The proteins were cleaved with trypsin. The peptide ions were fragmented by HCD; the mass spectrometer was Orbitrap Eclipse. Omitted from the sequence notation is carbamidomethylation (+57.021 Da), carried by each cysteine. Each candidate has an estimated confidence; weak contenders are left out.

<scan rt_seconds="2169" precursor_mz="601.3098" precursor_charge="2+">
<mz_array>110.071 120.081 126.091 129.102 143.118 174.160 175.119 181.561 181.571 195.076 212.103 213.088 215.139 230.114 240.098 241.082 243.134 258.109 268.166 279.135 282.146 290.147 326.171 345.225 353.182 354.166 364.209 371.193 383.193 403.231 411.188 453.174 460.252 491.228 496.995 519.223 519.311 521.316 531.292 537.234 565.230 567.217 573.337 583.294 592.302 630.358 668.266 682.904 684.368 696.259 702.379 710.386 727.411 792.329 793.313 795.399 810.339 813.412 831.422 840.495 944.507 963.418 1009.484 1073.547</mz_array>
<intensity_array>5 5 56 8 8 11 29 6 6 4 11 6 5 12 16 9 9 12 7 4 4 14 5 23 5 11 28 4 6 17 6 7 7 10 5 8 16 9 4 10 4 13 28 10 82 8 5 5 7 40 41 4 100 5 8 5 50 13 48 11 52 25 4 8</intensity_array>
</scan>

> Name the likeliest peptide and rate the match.
QELEEK[Acetyl]LDR (confident, 99%)

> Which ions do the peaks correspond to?
126.091 → K(ac)-17 immonium
143.118 → K(ac) immonium
175.119 → y1
215.139 → int(EL-28)
230.114 → a2
240.098 → b2-18
241.082 → b2-17
243.134 → int(EL)
258.109 → b2
290.147 → y2
353.182 → b3-18
354.166 → b3-17
371.193 → b3
403.231 → y3
573.337 → y4
592.302 → prec-18^2
684.368 → y5-18
702.379 → y5
813.412 → y6-18
831.422 → y6
944.507 → y7
1009.484 → b8-18
1073.547 → y8

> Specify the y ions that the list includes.
y1, y2, y3, y4, y5, y6, y7 and y8.

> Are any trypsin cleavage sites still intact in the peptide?
None were missed.

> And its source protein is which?
Transcription factor SPN1 (SPN1, Q06505), residues 125 to 133.

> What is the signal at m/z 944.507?
Identity of m/z 944.507: y7 - the last 7 residues (LEEKLDR), charge 1+.